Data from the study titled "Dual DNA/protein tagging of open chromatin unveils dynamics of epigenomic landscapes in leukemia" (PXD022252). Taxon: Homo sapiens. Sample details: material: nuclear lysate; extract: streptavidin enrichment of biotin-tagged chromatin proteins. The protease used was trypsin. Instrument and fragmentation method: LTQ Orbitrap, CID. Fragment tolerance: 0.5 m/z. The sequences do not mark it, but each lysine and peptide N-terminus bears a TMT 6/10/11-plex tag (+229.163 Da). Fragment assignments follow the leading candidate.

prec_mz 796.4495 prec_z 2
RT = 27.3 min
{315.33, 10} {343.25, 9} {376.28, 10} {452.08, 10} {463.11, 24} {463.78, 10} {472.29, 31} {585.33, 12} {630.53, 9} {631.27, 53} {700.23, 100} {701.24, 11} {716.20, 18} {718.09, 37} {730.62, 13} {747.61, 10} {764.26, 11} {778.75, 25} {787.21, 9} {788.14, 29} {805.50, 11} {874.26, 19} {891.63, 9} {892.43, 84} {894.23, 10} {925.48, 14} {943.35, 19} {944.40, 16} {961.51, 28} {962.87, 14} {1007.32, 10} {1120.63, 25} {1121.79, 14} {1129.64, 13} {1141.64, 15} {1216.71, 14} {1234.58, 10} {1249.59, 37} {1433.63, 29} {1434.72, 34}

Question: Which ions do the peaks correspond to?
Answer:
y1 +K: 376.28
y2 +S: 463.11
y4 +PA: 631.27
y5 +S: 718.09
y6 +S: 805.50
y7 +S: 892.43
y8 +D: 1007.32
y9 +L: 1120.63
y10 +E: 1249.59
b1 +I: 343.25
b2 +E: 472.29
b3 +L: 585.33
b4 +D: 700.23
b6 +SS: 874.26
b7 +S: 961.51
b9 +PA: 1129.64
b10 +S: 1216.71
b7-H2O: 943.35
a1: 315.33
b4 isotope: 701.24
y9 isotope: 1121.79

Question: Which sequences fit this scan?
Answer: IELDSSSPASK
Assignment confidence: 99%
Lower-ranked matches: nothing close

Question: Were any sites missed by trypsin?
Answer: No.